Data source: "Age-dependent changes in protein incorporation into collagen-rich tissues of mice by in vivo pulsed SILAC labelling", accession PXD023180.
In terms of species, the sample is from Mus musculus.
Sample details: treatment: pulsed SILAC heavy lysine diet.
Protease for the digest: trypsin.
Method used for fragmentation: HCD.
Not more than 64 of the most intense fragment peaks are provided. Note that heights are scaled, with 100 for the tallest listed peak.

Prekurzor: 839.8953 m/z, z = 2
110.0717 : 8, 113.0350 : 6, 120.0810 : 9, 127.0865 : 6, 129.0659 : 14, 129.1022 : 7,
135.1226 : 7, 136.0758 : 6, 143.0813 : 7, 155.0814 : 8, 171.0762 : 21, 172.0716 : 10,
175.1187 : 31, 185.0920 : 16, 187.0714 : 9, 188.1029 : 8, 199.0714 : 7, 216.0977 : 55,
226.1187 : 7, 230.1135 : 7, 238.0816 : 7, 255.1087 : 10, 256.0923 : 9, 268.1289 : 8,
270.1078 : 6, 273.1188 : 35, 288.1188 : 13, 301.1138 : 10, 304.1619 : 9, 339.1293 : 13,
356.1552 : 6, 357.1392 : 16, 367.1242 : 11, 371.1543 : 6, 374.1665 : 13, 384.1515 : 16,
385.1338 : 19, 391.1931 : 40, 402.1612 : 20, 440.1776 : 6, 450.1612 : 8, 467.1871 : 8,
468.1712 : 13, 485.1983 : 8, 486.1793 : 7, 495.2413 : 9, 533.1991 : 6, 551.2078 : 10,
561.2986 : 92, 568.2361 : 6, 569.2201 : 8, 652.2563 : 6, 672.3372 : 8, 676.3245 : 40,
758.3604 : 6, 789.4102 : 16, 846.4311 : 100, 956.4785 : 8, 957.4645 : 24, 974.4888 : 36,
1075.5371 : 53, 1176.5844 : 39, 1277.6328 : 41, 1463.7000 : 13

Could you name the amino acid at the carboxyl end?
R (arginine).

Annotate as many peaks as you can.
175.12 y1, 304.16 y2, 391.19 y3, 561.30 y5, 676.32 y6, 789.41 y7, 846.43 y8, 974.49 y9, 1075.54 y10, 1176.58 y11, 1277.63 y12, 1463.70 y14, 216.10 b2, 273.12 b3, 402.16 b4, 374.17 y3-NH3, 956.48 y9-H2O, 957.46 y9-NH3, 199.07 b2-NH3, 255.11 b3-H2O, 256.09 b3-NH3, 384.15 b4-H2O, 385.13 b4-NH3, 485.20 b5-H2O, 486.18 b5-NH3, 188.10 a2, 172.07 NG internal, 187.07 GE internal, 230.11 TQ internal, 270.11 GET-H2O internal, 288.12 GET internal, 301.11 NGE internal

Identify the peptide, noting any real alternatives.
TNGETTTQGLDGLSER
How sure: 0.99

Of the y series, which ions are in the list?
y1, y2, y3, y5, y6, y7, y8, y9, y10, y11, y12 and y14.

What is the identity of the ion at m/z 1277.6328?
The annotation at m/z 1277.6328 is y12, which stands for the last 12 residues (TTTQGLDGLSER), charge 1+.